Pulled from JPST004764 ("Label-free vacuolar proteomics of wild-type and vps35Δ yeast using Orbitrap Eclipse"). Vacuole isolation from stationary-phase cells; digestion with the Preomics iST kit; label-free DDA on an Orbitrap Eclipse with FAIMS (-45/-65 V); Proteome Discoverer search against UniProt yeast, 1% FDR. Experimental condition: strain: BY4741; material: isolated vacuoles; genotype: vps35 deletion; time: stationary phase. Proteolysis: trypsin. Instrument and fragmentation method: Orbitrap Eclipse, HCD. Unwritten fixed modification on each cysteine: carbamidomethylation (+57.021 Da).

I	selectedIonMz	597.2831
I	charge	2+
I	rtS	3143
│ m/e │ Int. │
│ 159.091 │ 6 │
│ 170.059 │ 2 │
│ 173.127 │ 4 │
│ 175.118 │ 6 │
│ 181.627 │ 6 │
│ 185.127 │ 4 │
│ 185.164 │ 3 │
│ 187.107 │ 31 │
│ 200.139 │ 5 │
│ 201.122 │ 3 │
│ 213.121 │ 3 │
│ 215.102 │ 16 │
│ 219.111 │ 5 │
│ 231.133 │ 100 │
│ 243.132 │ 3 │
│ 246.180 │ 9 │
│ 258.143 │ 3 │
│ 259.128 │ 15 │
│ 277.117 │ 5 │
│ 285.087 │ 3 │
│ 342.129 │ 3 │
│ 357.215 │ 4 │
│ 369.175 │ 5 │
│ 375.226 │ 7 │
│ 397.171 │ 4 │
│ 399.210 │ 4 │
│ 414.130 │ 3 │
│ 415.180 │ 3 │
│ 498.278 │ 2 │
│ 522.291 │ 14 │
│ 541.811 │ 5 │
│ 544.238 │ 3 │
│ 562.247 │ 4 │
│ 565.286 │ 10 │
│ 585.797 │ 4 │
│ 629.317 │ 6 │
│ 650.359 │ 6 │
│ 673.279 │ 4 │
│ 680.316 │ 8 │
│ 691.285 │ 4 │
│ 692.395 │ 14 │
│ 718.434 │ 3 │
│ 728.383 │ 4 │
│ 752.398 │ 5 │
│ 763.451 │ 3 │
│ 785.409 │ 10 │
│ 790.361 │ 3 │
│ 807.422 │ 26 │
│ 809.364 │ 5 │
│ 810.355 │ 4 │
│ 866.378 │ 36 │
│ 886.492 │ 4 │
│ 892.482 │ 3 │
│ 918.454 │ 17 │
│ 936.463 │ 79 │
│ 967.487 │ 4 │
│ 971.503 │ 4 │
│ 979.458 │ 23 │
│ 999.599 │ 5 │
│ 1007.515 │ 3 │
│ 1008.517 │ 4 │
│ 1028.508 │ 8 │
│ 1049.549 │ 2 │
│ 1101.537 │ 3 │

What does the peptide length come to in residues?
Number of residues: 10.

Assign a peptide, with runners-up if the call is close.
1. DVLGEDGFWR - 0.99

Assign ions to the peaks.
immonium W (159.091) | y1+ (175.118) | a2+ (187.107) | b2+ (215.102) | int LGED (415.180) | y4+ (565.286) | y5+ (680.316) | y7+ (866.378) | y8+ (979.458)

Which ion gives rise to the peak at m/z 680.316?
It is y5+ at m/z 680.316: the last 5 residues (DGFWR), charge 1+.